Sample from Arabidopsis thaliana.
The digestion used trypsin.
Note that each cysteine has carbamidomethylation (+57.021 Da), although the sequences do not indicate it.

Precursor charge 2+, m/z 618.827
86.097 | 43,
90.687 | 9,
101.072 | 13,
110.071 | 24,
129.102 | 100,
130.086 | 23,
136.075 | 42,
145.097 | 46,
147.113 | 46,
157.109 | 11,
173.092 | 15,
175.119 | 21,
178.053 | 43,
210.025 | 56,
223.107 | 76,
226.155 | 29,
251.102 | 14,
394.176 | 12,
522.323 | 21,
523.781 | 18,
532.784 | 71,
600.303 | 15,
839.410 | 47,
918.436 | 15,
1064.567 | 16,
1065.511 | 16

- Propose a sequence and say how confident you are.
  1) TAPKSDDVYLK - confident, 99%

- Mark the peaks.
  86.097: imm(L/I) | 129.102: y(1)-H2O | 130.086: y(1)-NH3 | 136.075: imm(Y) | 145.097: a(2) | 147.113: y(1) | 173.092: b(2) | 226.155: PK internal | 522.323: y(4) | 523.781: y(9)-H2O(2+) | 532.784: y(9)(2+) | 600.303: b(6) | 839.410: y(7) | 1064.567: y(9)

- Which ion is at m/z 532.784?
  The signal at m/z 532.784 corresponds to y(9)(2+), namely the last 9 residues (PKSDDVYLK), charge 2+.

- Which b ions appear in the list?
  b2 and b6.

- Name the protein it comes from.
  Large ribosomal subunit protein eL18y (RPL18B, P42791), residues 17 to 27; number of other genes with the same peptide: 4.